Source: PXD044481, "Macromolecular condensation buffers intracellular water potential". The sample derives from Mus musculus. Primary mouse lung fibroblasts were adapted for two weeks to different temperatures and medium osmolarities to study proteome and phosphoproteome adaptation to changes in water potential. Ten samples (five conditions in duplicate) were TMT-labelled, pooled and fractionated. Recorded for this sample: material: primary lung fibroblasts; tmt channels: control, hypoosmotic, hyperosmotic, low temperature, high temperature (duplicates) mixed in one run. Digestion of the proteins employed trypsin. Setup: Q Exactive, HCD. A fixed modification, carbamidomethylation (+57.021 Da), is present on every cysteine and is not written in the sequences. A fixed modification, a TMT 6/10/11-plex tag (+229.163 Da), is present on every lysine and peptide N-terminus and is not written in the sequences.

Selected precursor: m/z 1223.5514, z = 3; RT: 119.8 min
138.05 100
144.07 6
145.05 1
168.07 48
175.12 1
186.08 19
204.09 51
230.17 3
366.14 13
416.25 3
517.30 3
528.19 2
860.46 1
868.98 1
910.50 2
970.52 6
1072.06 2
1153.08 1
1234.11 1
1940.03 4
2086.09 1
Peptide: WTPLN(HexNAc4Hex6Fuc1)SSTIIGYR via the M+1 peak
Match probability: 90%
Modified residues: an N-glycan of composition HexNAc4Hex6Fuc1 on N5; Matched intensity: 99%; From protein: Fibronectin (Fn1, P11276); Protein positions: 1286-1298; Observed mass: 3667.632 Da (M+1 peak); Order not fixed by the main ion series: P3-Y12
Marked peaks:
mz,ion
138.05,ox HexNAc fragment
144.07,ox HexNAc fragment
168.07,ox HexNAc-2H2O
175.12,y1
186.08,ox HexNAc-H2O
204.09,ox HexNAc
230.17,intact tag
366.14,ox HexHexNAc
416.25,b1
517.30,b2
528.19,ox Hex2HexNAc
868.98,Y0++
910.50,b6-H2O
970.52,Y1++
1072.06,Y2++
1153.08,Y3++
1234.11,Y4++
1940.03,Y1
2086.09,Y1+Fuc